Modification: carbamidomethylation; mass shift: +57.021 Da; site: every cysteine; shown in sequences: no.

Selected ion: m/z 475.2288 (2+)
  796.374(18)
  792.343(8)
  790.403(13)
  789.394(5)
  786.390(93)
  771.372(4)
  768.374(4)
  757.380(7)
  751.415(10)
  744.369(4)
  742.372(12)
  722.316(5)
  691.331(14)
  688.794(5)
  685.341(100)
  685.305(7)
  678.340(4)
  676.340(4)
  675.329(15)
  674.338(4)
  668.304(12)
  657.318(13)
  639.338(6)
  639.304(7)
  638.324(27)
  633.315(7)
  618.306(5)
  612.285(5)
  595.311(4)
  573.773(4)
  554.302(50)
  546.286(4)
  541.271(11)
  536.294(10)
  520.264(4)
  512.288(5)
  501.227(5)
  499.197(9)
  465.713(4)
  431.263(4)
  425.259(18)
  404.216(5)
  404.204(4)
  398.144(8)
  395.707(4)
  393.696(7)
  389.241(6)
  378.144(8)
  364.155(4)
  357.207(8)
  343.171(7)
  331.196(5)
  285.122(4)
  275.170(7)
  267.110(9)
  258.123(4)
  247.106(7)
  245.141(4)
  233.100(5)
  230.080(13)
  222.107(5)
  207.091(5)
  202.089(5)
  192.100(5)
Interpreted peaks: 247.106 b2-H2O, 343.171 y5²⁺, 378.144 b3-H2O, 393.696 y6²⁺, 398.144 internal-MEH, 425.259 y3, 499.197 internal-TMEH, 536.294 y4-H2O, 554.302 y4, 668.304 y5-NH3, 685.341 y5, 768.374 y6-H2O, 786.390 y6
Best hit: YTMEHIR
Confidence: 0.95
PTMs: none | Molecular formula: C41H64N12O12S | Precursor mass error: -6.0 ppm

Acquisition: In terms of species, the sample is from Homo sapiens. Sample details: material: esophagogastric junction tissue. Protease for the digest: trypsin. Instrument for these spectra: autoflex.